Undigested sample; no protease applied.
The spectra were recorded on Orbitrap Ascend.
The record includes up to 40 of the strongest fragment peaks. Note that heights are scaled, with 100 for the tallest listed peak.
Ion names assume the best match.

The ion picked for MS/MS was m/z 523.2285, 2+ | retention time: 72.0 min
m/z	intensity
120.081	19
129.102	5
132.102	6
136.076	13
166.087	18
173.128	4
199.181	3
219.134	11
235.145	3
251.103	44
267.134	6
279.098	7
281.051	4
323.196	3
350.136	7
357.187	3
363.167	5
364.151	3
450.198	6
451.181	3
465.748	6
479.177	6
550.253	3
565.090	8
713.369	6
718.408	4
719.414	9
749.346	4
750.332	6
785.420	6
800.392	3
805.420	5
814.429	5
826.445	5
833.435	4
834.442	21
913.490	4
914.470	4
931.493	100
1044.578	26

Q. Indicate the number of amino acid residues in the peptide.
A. 9 residues in total.

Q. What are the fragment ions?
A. 120.081 immonium F, 136.076 immonium Y, 166.087 y1, 251.103 a2, 267.134 y2, 279.098 b2, 350.136 b3, 363.167 y3-18, 364.151 y3-17, 450.198 y4-18, 451.181 y4-17, 479.177 b4, 550.253 y5-17, 749.346 y7-18, 750.332 y7-17

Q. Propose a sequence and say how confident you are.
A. DYAEVSNTF
Confidence in the match: 0.99

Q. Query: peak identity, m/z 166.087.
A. m/z 166.087 is due to y1, that is, the last residue (F), charge 1+.